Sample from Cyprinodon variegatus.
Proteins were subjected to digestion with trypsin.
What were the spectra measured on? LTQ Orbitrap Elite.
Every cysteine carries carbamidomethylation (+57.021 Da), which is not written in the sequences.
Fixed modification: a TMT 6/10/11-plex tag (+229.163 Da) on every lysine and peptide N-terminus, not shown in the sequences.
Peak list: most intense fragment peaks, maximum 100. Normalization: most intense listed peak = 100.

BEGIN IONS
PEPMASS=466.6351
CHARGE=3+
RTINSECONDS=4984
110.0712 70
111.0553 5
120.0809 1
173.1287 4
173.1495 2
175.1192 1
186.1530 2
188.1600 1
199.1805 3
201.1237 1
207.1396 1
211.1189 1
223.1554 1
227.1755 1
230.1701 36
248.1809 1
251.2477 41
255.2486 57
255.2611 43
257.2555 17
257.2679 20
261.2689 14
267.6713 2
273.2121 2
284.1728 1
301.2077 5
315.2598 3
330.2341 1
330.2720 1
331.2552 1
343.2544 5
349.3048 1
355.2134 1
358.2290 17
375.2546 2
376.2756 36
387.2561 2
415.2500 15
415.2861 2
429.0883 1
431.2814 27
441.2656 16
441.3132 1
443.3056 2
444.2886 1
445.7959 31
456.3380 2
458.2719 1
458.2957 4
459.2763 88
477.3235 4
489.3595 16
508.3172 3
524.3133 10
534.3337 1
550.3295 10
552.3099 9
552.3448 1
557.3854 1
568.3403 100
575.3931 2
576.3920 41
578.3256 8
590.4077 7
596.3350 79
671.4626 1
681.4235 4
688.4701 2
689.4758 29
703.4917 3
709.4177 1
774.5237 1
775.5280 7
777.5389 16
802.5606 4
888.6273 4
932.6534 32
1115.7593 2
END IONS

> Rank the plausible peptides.
AGTHILSIK
P(correct): 0.99

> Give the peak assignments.
110.0712 = imm. H; 173.1287 = int. LS-CO; 199.1805 = int. IL-CO; 201.1237 = int. LS; 227.1755 = int. IL; 230.1701 = intact tag; 273.2121 = a1; 301.2077 = b1; 330.2341 = a2; 355.2134 = b5^2; 358.2290 = b2; 376.2756 = y1; 431.2814 = a3; 441.2656 = b3-H2O; 459.2763 = b3; 489.3595 = y2; 568.3403 = a4; 576.3920 = y3; 578.3256 = b4-H2O; 596.3350 = b4; 671.4626 = y4-H2O; 681.4235 = a5; 689.4758 = y4; 709.4177 = b5; 802.5606 = y5

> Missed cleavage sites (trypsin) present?
No.

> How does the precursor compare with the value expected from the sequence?
The calculated m/z equals 466.6342; accordingly, the error equals +1.9 ppm.

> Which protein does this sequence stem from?
Pyruvate carboxylase (A0A3Q2FYH2), residues 734 to 742 (not unique: other genes encoding it, 1).

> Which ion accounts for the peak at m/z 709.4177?
It is b5 at m/z 709.4177: the first 5 residues (AGTHI), charge 1+.